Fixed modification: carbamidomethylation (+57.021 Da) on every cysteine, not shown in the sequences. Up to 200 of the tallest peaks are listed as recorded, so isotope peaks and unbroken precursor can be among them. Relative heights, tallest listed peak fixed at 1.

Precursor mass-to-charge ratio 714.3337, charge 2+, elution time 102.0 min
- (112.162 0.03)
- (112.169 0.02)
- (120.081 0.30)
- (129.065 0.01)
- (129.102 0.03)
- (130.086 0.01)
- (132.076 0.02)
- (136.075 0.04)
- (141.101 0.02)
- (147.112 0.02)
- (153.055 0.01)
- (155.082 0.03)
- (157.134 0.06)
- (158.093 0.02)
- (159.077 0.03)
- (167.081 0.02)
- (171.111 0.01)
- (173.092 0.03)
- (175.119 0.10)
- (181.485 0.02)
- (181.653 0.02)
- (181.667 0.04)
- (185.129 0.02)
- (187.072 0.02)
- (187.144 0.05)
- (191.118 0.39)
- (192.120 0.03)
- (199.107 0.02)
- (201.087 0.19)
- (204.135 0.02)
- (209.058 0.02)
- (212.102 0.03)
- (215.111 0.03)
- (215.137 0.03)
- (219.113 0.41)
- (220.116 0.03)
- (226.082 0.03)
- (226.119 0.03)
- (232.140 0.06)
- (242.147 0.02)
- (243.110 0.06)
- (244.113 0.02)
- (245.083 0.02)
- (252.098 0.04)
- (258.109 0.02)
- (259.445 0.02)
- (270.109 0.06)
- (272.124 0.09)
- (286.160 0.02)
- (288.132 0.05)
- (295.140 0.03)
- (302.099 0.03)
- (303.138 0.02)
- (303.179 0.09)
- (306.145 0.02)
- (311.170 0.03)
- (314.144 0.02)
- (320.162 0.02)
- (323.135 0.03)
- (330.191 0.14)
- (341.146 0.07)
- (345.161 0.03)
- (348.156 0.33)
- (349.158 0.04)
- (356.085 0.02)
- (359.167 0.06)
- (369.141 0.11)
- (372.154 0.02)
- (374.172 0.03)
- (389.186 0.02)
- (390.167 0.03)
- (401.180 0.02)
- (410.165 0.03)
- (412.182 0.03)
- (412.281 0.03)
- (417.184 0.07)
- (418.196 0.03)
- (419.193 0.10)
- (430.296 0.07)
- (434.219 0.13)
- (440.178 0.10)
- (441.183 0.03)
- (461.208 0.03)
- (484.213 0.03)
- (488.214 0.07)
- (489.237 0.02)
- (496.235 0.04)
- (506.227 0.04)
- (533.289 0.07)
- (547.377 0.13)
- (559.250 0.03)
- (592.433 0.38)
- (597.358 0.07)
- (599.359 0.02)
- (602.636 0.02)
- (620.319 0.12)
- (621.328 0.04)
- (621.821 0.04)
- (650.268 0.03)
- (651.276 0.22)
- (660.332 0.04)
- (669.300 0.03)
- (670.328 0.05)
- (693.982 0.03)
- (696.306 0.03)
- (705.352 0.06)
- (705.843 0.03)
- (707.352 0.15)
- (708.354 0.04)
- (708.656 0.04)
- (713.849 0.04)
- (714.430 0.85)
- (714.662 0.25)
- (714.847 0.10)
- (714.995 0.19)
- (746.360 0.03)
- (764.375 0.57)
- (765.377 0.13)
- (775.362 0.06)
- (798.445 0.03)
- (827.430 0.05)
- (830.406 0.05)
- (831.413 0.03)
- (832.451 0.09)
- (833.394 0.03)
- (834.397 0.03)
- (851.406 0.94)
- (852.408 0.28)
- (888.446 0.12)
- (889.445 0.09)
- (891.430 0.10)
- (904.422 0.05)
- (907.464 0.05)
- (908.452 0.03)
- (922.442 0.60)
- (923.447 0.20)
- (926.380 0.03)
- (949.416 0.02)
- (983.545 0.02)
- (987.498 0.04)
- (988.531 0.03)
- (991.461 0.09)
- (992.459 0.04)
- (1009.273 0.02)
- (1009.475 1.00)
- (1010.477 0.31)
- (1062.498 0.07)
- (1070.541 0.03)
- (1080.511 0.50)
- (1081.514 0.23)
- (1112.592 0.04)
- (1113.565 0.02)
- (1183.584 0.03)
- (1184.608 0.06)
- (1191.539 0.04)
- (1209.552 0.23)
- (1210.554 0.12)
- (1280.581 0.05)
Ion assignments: 120.081 = F immonium, 129.065 = int AG, 158.093 = y1-NH3, 159.077 = int AS, 173.092 = int AE-CO, 175.119 = y1, 191.118 = a2, 192.120 = a2 iso1, 201.087 = int AE, 215.111 = y2-NH3, 219.113 = b2, 220.116 = b2 iso1, 232.140 = y2, 272.124 = int AEA, 303.179 = y3, 320.162 = a3, 348.156 = b3, 349.158 = b3 iso1, 389.186 = int SVMA, 401.180 = b4-H2O, 419.193 = b4, 434.219 = y4, 488.214 = b5-H2O, 496.235 = y11-H2O²⁺, 506.227 = b5, 533.289 = y5, 559.250 = b6-H2O, 620.319 = y6, 621.328 = y6 iso1, 707.352 = y7, 708.354 = y7 iso1, 746.360 = y8-H2O, 764.375 = y8, 765.377 = y8 iso1, 833.394 = y9-H2O, 834.397 = y9-H2O iso1, 851.406 = y9, 852.408 = y9 iso1, 922.442 = y10, 923.447 = y10 iso1, 991.461 = y11-H2O, 992.459 = y11-H2O iso1, 1009.475 = y11, 1010.477 = y11 iso1, 1062.498 = y12-H2O, 1080.511 = y12, 1081.514 = y12 iso1, 1191.539 = y13-H2O, 1209.552 = y13, 1210.554 = y13 iso1, 1280.581 = y14
Sequences that fit:
1. FAEASASGSSVMAGR (confidence 99%)
Formula: C58H94N18O22S; Calculated monoisotopic mass: 1426.6511 Da; Explained intensity: 59%; Bonds covered: 14 of 14; Protein: Possible SOJ/para-related protein (Rv3213c, O05853); Taxon: Mycobacterium tuberculosis; Precursor neutral mass: 1426.653 Da; Stretches of unproven order: none

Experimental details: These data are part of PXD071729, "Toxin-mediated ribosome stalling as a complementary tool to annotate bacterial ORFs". The sample comes from Mycobacterium tuberculosis H37Rv. Protease: trypsin. Spectrometer: Orbitrap Eclipse.